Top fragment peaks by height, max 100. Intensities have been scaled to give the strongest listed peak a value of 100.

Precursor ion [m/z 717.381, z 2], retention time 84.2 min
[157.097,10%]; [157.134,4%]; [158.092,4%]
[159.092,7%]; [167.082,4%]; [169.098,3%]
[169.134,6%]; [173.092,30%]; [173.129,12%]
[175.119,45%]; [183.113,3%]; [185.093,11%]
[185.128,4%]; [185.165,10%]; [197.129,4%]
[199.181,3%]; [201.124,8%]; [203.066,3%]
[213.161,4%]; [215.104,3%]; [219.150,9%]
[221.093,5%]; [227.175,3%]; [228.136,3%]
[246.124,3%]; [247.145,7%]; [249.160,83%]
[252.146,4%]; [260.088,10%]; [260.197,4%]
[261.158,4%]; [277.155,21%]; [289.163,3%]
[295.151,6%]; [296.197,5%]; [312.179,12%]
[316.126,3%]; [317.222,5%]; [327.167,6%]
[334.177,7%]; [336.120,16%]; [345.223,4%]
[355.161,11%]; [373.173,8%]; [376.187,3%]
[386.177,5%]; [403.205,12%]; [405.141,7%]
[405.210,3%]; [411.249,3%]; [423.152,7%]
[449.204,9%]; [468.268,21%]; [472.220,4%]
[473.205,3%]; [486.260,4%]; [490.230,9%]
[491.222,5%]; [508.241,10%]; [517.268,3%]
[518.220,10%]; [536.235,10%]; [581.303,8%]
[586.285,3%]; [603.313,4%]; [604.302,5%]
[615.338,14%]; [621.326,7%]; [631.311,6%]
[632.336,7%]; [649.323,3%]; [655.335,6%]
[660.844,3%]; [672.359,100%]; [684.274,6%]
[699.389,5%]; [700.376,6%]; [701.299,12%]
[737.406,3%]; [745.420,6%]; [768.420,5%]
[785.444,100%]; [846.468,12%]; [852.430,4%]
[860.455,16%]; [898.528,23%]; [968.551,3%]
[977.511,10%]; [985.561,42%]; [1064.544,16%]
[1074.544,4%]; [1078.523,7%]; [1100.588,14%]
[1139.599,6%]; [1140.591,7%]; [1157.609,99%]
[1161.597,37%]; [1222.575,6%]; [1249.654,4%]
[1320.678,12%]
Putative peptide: LYGDSIIGFGVHR (confident)
PTMs: none
Chemical formula: C66H100N18O18
Theoretical neutral mass: 1432.7463 Da
Explained intensity: 65%
Backbone bonds with an ion: 12 of 12
Organism: Bombyx mori
Peak assignments:
| m/z | ion |
|---|---|
| 157.097 | internal GV |
| 158.092 | y1-NH3 |
| 173.129 | internal SI-CO |
| 175.119 | y1 |
| 183.113 | internal SI-H2O |
| 199.181 | internal II-CO |
| 201.124 | internal SI |
| 203.066 | internal DS |
| 221.093 | internal YG |
| 227.175 | internal II |
| 249.160 | a2 |
| 260.088 | internal GDS |
| 277.155 | b2 |
| 295.151 | y2-NH3 |
| 312.179 | y2 |
| 334.177 | b3 |
| 336.120 | internal YGD |
| 373.173 | internal GDSI |
| 411.249 | y3 |
| 423.152 | internal YGDS |
| 449.204 | b4 |
| 468.268 | y4 |
| 508.241 | a5 |
| 536.235 | b5 |
| 615.338 | y5 |
| 621.326 | b12-H2O++ |
| 631.311 | b6-H2O |
| 649.323 | b6 |
| 655.335 | y6-NH3 |
| 660.844 | y12++ |
| 672.359 | y6 |
| 768.420 | y7-NH3 |
| 785.444 | y7 |
| 898.528 | y8 |
| 985.561 | y9 |
| 1100.588 | y10 |
| 1139.599 | y11-H2O |
| 1140.591 | y11-NH3 |
| 1157.609 | y11 |
| 1320.678 | y12 |

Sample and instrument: Species sampled: Bombyx mori. Recorded for this sample: material: whole animal; time: pupa, day 3 post-pupation; stage: pupa. Digestion enzyme: trypsin. MS/MS on Orbitrap Exploris 480, fragmentation by HCD.